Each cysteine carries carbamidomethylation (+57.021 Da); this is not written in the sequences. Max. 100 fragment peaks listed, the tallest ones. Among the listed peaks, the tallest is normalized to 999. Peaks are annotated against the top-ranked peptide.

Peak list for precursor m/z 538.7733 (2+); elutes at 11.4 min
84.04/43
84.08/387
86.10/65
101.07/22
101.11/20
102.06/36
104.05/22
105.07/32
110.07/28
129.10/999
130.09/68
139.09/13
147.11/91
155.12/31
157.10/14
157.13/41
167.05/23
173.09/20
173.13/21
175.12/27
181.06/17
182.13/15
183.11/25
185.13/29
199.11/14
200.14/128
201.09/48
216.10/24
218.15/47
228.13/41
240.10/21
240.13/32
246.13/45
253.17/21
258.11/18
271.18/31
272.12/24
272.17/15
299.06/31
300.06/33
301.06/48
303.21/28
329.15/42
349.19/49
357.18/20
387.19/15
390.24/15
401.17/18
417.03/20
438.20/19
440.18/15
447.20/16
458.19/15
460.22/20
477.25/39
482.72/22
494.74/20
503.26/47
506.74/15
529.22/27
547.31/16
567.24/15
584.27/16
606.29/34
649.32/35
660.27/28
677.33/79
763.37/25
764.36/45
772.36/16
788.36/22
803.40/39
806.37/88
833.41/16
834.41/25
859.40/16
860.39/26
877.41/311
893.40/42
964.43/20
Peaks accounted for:
mz,ion
147.11,y1
218.15,y2
349.19,y3
477.25,y4
606.29,y5
677.33,y6
806.37,y7
877.41,y8
503.26,y9++
200.14,b2
271.18,b3
859.40,b8
129.10,y1-H2O
130.09,y1-NH3
460.22,y4-NH3
788.36,y7-H2O
860.39,y8-NH3
494.74,y9-NH3++
182.13,b2-H2O
183.11,b2-NH3
253.17,b3-H2O
272.12,AEA internal
329.15,AEQ internal
401.17,AEAE internal
458.19,EAEQ internal
84.04,E-H2O immonium
84.08,K-NH3 immonium
101.07,Q immonium
101.11,K immonium
102.06,E immonium
104.05,M immonium
Top candidate: AKAEAEQMAK
Reliability: 99%
Runners-up: none
Mods: none
Molecular formula: C44H77N13O16S
Calculated mass: 1075.5332 Da
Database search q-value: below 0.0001
Protein's organism: Mytilus edulis
Observed mass: 1075.532 Da

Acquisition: Sampled organism(s): Mytilus edulis. Experimental condition: material: digestive gland mitochondria; extract: phosphoprotein enrichment; treatment: hypoxia-reoxygenation (10 min anoxia, 15 min reoxygenation). The sample was digested using trypsin. The mass spectrometer was Q Exactive.